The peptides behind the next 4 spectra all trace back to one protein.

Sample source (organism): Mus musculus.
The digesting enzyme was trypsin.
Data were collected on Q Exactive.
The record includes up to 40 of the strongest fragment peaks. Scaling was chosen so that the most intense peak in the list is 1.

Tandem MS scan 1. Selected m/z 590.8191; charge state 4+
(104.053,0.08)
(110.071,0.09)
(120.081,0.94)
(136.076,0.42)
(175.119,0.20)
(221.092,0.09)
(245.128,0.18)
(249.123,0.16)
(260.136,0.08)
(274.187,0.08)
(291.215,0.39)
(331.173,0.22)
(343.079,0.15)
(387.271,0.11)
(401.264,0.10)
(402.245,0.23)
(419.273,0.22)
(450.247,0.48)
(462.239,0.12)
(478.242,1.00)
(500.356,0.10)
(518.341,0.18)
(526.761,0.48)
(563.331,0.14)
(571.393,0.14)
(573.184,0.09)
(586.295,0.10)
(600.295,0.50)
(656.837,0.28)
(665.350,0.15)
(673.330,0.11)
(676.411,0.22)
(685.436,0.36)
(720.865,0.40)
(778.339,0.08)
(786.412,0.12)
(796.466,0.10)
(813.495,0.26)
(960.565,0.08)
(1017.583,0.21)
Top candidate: (itraq4)-N(deam)GQVELHEFLQLMSAVQK(itraq4), high, 98%
Interpreted peaks: 291.215 is y1, 419.273 is y2, 518.341 is y3, 676.411 is y5, 260.136 is b1, 673.330 is b5, 786.412 is b6, 462.239 is b7++, 526.761 is b8++, 600.295 is b9++, 656.837 is b10++, 720.865 is b11++, 274.187 is y1-NH3, 401.264 is y2-H2O, 402.245 is y2-NH3, 104.053 is M immonium, 110.071 is H immonium, 120.081 is F immonium

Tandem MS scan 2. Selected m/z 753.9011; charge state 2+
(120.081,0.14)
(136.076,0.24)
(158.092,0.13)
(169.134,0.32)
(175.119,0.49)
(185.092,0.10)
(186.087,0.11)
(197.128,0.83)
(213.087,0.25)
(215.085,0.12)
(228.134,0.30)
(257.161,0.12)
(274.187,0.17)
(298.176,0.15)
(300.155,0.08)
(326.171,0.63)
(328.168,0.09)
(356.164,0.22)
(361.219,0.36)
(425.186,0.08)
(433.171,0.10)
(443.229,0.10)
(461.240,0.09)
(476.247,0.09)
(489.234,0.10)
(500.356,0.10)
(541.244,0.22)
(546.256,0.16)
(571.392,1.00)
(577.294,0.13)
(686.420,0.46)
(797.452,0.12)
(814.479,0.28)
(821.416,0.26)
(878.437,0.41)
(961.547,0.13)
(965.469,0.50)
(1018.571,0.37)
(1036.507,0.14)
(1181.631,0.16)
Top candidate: (itraq4)-VINASGPFTDSVR, high, 99%
Interpreted peaks: 175.119 is y1, 274.187 is y2, 361.219 is y3, 476.247 is y4, 577.294 is y5, 821.416 is y7, 878.437 is y8, 965.469 is y9, 1036.507 is y10, 158.092 is y1-NH3, 257.161 is y2-NH3, 120.081 is F immonium

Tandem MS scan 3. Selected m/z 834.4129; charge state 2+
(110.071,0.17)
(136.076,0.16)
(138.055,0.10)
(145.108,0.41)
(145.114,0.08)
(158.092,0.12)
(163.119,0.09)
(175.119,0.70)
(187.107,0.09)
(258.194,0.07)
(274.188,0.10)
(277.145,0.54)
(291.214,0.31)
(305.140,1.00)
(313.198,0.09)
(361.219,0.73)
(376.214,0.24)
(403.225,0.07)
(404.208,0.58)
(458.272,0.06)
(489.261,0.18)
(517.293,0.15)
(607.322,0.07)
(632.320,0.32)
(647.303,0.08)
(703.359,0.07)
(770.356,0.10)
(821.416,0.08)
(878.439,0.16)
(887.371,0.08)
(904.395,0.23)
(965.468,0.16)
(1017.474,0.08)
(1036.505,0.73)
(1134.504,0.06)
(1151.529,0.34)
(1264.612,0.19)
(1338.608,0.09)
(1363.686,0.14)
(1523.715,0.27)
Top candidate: (itraq4)-C(cam)VIN(deam)ASGPFTDSVR, high, 99%
Interpreted peaks: 175.119 is y1, 274.188 is y2, 361.219 is y3, 821.416 is y7, 878.439 is y8, 965.468 is y9, 1036.505 is y10, 1151.529 is y11, 1264.612 is y12, 1363.686 is y13, 305.140 is b1, 404.208 is b2, 517.293 is b3, 632.320 is b4, 703.359 is b5, 158.092 is y1-NH3, 1134.504 is y11-NH3, 277.145 is a1, 376.214 is a2, 187.107 is int. SV, 647.303 is int. PFTDSV, 145.108 is cleaved tag

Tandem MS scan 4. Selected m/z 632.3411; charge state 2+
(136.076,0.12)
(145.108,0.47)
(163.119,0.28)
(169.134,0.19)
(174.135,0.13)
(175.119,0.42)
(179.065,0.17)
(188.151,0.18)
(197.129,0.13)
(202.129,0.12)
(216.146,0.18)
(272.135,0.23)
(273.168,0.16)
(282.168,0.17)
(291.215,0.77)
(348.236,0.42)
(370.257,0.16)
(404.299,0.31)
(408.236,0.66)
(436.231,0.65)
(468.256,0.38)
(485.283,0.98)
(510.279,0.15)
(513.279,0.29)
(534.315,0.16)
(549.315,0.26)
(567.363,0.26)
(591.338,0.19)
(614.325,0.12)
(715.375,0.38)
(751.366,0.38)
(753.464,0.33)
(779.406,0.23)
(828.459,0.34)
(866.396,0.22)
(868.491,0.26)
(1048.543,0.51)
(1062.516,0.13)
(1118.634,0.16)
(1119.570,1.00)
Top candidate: (itraq4)-AGYLTEPVNR, high, 99%
Interpreted peaks: 175.119 is y1, 485.283 is y4, 614.325 is y5, 715.375 is y6, 828.459 is y7, 1048.543 is y9, 216.146 is b1, 273.168 is b2, 436.231 is b3, 549.315 is b4, 779.406 is b6, 272.135 is y2-NH3, 468.256 is y4-NH3, 188.151 is a1, 408.236 is a3, 169.134 is int. PV-CO, 197.129 is int. PV, 136.076 is Y immonium, 145.108 is cleaved tag

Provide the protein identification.
Glycerol-3-phosphate dehydrogenase, mitochondrial (Gpd2, Q64521).

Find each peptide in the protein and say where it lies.
AGYLTEPVNR (43-52), CVINASGPFTDSVR (285-298), VINASGPFTDSVR (286-298), NGQVELHEFLQLMSAVQK (676-693).

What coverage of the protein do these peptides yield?
Residues covered: 42; residues in the protein: 727; coverage: 6%.